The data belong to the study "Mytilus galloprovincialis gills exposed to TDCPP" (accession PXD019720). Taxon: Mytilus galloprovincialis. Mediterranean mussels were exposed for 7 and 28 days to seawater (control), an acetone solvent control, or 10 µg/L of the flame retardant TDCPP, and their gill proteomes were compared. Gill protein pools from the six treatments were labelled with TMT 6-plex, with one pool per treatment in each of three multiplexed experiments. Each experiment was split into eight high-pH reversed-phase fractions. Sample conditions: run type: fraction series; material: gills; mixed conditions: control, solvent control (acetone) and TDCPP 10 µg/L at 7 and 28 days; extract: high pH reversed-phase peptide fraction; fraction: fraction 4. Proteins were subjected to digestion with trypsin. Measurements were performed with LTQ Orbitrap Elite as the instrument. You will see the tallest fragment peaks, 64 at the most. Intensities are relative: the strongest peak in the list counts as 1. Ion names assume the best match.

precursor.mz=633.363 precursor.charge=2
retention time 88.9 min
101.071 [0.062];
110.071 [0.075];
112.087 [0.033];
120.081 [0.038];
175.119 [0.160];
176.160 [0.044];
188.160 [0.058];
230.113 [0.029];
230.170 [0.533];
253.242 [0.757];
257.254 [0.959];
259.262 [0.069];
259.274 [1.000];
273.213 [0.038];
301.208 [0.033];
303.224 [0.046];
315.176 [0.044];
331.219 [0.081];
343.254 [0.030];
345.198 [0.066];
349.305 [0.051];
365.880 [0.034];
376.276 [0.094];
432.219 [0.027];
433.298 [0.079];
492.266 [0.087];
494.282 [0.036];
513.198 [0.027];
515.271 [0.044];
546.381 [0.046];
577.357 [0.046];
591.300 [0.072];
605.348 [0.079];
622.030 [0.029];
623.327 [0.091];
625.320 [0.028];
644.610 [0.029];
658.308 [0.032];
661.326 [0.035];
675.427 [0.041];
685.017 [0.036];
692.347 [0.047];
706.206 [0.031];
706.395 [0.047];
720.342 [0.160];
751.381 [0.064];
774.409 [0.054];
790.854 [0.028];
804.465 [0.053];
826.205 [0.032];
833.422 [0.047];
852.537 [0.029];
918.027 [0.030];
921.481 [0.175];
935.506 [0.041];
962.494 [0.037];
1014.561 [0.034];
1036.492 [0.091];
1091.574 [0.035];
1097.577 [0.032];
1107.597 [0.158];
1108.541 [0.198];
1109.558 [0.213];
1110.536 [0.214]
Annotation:
y1: 376.276
y2: 433.298
y3: 546.381
y4: 675.427
y5: 804.465
y6: 935.506
b1: 331.219
b3: 591.300
b4: 720.342
b5: 833.422
a1: 303.224
a4: 692.347
tag ion: 230.170
Possible sequences:
#1 [TMT6plex]-TMEEIGK[TMT6plex] 90%
Chemical formula: C49[13C]8H98N10[15N]2O17S; Share of listed intensity explained: 19%; Bonds covered: 6 of 6; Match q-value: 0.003; Observed mass: 1264.711 Da; Order taken from the database: none